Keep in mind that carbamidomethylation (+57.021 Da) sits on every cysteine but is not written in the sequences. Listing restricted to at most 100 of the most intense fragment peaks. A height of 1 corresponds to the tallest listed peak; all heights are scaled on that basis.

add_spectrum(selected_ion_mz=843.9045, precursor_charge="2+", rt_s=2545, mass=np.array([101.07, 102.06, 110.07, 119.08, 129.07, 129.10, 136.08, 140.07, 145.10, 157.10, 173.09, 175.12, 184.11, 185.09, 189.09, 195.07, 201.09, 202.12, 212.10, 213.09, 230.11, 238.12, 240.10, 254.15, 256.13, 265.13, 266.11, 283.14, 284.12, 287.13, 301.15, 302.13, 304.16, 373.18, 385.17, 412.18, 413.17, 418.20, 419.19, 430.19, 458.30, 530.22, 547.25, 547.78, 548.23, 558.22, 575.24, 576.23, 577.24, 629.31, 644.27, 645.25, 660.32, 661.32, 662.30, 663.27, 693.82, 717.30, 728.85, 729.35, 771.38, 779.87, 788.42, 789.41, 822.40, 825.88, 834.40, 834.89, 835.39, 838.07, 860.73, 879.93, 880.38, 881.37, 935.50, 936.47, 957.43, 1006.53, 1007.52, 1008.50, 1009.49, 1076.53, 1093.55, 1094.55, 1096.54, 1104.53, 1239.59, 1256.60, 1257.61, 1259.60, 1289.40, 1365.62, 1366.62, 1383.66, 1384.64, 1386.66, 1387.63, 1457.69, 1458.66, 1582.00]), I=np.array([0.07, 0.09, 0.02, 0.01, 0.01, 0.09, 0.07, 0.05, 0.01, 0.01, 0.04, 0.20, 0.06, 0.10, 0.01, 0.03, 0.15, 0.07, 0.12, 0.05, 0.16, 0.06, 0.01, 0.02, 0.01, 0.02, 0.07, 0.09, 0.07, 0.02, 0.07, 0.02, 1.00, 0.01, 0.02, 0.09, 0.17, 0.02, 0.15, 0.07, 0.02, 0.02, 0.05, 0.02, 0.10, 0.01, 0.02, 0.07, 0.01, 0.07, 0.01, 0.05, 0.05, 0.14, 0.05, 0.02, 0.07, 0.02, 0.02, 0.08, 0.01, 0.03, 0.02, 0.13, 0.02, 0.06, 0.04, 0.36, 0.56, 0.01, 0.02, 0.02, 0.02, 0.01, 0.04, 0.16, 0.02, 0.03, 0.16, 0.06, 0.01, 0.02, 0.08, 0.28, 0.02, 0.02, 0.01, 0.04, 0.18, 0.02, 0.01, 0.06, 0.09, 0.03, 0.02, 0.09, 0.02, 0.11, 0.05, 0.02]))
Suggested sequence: QTAEYSAFKLEN[+0.9840]ER [99%]
Modified residues: deamidation on N12
Error: +2.8 ppm
Share of listed intensity explained: 78%
Bonds covered: 13 of 13
From protein: Outer dense fiber protein 2 (ODF2, Q5BJF6)
Residues: 497-510
Assigned peaks: y1 = 175.12, y2 = 304.16, y3 = 419.19, y4 = 548.23, y5 = 661.32, y6 = 789.41, y7 = 936.47, y8 = 1007.52, y9 = 1094.55, y9++ = 547.78, y10 = 1257.61, y10++ = 629.31, y11 = 1386.66, y11++ = 693.82, y12 = 1457.69, y12++ = 729.35, y13++ = 779.87, b2 = 230.11, b3 = 301.15, b4 = 430.19, b12 = 1383.66, y2-NH3 = 287.13, y4-H2O = 530.22, y9-H2O = 1076.53, y10-H2O = 1239.59, b2-H2O = 212.10, b2-NH3 = 213.09, b3-H2O = 283.14, b3-NH3 = 284.12, b4-H2O = 412.18, b4-NH3 = 413.17, b5-H2O = 575.24, b5-NH3 = 576.23, b6-NH3 = 663.27, b8-H2O = 880.38, b8-NH3 = 881.37, b12-H2O = 1365.62, b12-NH3 = 1366.62, a1 = 101.07, a2 = 202.12, precursor-H2O++ = 834.89, precursor-NH3++ = 835.39, internal TA-CO = 145.10, internal TA = 173.09, internal AE = 201.09, internal TAE = 302.13, immonium E = 102.06, immonium Y = 136.08

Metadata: Organism(s): Homo sapiens. Conditions of this sample: material: ejaculated spermatozoa. The proteins underwent trypsin digestion. Peptides were fragmented with HCD.